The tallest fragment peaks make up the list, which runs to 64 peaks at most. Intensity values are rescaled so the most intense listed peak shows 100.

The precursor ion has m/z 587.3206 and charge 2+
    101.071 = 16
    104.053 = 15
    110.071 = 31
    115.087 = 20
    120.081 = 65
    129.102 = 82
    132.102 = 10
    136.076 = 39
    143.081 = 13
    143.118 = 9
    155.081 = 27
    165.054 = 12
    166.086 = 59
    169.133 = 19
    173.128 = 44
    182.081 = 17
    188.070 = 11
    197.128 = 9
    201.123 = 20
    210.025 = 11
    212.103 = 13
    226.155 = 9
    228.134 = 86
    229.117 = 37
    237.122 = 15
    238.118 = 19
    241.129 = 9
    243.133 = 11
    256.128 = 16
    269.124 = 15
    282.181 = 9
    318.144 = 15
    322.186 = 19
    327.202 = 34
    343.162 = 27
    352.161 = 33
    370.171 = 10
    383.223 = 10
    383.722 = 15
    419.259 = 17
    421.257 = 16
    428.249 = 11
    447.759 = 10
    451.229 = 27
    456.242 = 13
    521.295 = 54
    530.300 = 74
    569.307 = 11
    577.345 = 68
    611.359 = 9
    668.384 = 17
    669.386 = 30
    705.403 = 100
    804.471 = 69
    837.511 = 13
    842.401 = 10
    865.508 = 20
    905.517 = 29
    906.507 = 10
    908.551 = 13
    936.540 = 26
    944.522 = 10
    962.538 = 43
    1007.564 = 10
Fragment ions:
101.07,imm. Q
120.08,imm. F
155.08,GP internal
166.09,y1
173.13,TV-CO internal
201.12,TV internal
212.10,b3
228.13,VQ internal
238.12,PGT-H2O internal
241.13,a4
256.13,PGT internal
269.12,b4
322.19,y2
352.16,b5-H2O
370.17,b5
421.26,y3
451.23,b6-H2O
521.30,y10-H2O++
530.30,y10++
577.35,y5
705.40,y6
804.47,y7
905.52,y8
944.52,y9-H2O
962.54,y9
Candidates:
1) GGPGTVQGVVRF	99%
PTMs: none
Elemental formula: C52H84N16O15
Intensity explained: 57%
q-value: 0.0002
Neutral mass: 1172.627 Da
Residues whose order the peaks leave open: G8-V9

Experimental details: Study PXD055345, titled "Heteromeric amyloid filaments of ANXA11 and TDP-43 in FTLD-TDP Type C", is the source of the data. Species of origin: Homo sapiens. Conditions of this sample: material: prefrontal cortex, sarkosyl-insoluble filament extract; clinical group: FTLD-TDP type C; extract: sarkosyl-insoluble, chymotrypsin digest; fraction: 1. Protease for the digest: chymotrypsin. MS2 spectra: HCD, acquired on Q Exactive Plus.